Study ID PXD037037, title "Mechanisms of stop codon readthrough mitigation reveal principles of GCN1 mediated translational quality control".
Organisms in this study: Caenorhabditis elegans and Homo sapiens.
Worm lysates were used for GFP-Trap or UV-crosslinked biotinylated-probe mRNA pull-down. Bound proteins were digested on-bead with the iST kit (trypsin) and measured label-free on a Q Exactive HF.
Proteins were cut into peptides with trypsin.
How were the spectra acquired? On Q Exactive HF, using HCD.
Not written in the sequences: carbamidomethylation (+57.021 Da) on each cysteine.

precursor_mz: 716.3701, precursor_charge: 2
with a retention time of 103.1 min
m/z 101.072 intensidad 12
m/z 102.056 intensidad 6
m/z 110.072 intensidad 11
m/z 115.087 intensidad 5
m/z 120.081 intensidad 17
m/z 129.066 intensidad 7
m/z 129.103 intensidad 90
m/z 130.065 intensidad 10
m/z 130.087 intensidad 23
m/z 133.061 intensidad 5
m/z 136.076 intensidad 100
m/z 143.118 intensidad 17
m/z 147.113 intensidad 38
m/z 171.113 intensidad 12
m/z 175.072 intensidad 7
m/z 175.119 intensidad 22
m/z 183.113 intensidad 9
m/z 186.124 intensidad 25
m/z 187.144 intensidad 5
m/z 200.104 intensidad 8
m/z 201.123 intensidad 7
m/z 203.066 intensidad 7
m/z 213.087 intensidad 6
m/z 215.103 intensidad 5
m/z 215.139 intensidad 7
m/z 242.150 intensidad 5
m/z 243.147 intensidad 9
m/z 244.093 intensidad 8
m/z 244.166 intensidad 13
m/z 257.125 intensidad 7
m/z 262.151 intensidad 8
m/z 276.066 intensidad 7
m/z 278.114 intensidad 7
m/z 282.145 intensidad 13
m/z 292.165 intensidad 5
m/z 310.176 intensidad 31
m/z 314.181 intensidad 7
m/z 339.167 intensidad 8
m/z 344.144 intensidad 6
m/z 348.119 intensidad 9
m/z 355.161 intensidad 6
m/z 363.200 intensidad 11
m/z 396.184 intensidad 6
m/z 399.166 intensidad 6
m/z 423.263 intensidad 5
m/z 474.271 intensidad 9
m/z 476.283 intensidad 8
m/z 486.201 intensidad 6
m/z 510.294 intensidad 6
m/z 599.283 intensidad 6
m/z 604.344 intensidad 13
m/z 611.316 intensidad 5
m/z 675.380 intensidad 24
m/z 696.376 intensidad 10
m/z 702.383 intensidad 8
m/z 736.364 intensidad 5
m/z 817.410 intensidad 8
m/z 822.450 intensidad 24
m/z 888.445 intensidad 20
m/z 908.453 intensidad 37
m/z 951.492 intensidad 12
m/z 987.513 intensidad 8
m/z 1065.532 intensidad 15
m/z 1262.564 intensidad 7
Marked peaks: y1+ +K (147.113), y2+ +Y (310.176), y3+ +L (423.263), y4+ +S (510.294), y5+ +W (696.376), y7+ +PD (908.453), y11++ (611.316), b3+ +[Gln->pyro-Glu]-QVA (282.145), b4+ +G (339.167), b5+ +G (396.184), b8+ +KPD (736.364), y1-H2O+ (129.103), y1-NH3+ (130.087), y2-H2O+ (292.165), a2+ (183.113), internal GGK (243.147), internal AGGK (314.181), internal PDW (399.166), internal PDWS (486.201), internal PDWSL (599.283), imm Q (101.072), imm Y (136.076)
Interpretation: [Gln->pyro-Glu]-QVAGGKPDWSLYK
Est. probability: 99%
Mods: cyclisation to pyroglutamate on the N-terminus | Molecular formula: C67H98N16O19 | Monoisotopic mass: 1430.7194 Da | Error: +4.3 ppm | Intensity explained: 50% | Backbone bonds with an ion: 10 of 12 | Measured neutral mass: 1430.726 Da | Order not fixed by the main ion series: Q1-V2, P7-D8
Looks chimeric with: AVDCVADLDLADR (2+), giving b2+ (171.113), y1+ (175.119), y4+ (474.271), y6+ (702.383), y7+ (817.410), y8+ (888.445), y9+ (987.513), y11+ (1262.564)